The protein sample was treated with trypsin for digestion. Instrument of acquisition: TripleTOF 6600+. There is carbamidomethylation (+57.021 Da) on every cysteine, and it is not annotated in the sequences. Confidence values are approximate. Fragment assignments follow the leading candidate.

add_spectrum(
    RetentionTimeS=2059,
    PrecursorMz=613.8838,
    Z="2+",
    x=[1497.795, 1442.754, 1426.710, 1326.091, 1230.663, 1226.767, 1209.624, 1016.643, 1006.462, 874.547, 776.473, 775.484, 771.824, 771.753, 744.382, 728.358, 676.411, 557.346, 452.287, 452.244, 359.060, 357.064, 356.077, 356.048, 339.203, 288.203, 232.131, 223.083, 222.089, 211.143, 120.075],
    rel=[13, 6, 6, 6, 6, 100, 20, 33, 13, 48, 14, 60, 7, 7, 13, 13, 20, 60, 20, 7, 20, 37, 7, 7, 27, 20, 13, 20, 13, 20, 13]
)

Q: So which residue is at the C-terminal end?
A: Arginine, symbol R.

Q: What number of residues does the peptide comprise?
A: Its length is 11 residues.

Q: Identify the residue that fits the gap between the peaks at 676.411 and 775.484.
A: Subtraction gives 99.073, which matches the residue mass of valine (V) (99.068).

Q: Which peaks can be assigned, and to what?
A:
b2: 211.143
y2: 288.203
PAAV internal: 339.203
b5: 452.287
y10^2: 557.346
y5: 676.411
y6: 775.484
y7: 874.547
y9: 1016.643
p: 1226.767

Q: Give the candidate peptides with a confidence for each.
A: {"IPAAVVFQLIR": 0.99}

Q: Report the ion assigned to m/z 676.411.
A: m/z: 676.411 | Ion: y5 | Description: the last 5 residues (FQLIR), charge 1+

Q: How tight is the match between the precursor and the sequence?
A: The computed m/z is 613.8846; the error is therefore -1.3 ppm.

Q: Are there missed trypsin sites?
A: No.

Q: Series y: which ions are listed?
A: y2, y5, y6, y7, y9 and y10.